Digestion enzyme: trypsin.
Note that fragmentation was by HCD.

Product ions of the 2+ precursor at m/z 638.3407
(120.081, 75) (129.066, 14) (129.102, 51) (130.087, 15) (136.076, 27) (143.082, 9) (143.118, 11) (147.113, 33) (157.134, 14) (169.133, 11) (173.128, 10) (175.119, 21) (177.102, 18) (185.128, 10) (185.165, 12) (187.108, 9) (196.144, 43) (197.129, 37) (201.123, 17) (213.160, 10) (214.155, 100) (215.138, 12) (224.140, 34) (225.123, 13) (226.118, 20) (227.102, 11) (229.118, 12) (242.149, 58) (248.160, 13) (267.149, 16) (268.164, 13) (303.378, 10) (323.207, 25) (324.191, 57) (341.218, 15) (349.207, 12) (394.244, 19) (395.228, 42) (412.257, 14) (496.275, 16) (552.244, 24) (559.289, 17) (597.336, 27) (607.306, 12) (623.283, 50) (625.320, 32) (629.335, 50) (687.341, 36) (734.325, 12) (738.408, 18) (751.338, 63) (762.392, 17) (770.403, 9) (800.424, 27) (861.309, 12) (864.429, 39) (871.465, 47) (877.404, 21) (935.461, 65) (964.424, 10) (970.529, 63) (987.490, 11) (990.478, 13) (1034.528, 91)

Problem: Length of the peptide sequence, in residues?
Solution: A total of 11 residues.

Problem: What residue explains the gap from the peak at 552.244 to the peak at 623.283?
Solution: Gap of 71.039 observed, consistent with residue mass 71.037 for alanine (A).

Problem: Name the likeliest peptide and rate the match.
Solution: QIVALQATM(+15.99)ER 99%

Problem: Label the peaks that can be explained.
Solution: 214.155 = a2 | 1034.528 = y9 | 935.461 = y8 | 751.338 = y6 | 970.529 = y9-CH4SO | 242.149 = b2 | 324.191 = b3-NH3 | 629.335 = precursor-H2O++ | 623.283 = y5 | 871.465 = y8-CH4SO | 395.228 = b4-NH3 | 864.429 = y7 | 687.341 = y6-CH4SO | 224.140 = b2-H2O | 800.424 = y7-CH4SO | 323.207 = b3-H2O | 552.244 = y4 | 175.119 = y1 | 394.244 = b4-H2O | 341.218 = b3 | 157.134 = int(AL-CO) | 412.257 = b4 | 225.123 = b2-NH3 | 185.165 = int(IV-CO) | 185.128 = int(AL) | 213.160 = int(IV)

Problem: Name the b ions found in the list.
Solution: b2, b3 and b4.

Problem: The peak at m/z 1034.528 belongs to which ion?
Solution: Identity of m/z 1034.528: y9 - the last 9 residues (VALQATMER), charge 1+.

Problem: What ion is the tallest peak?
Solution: The peak at m/z 214.155 comes from a2, that is, the first 2 residues (QI), charge 1+, minus CO.

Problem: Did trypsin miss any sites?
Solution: Zero missed sites.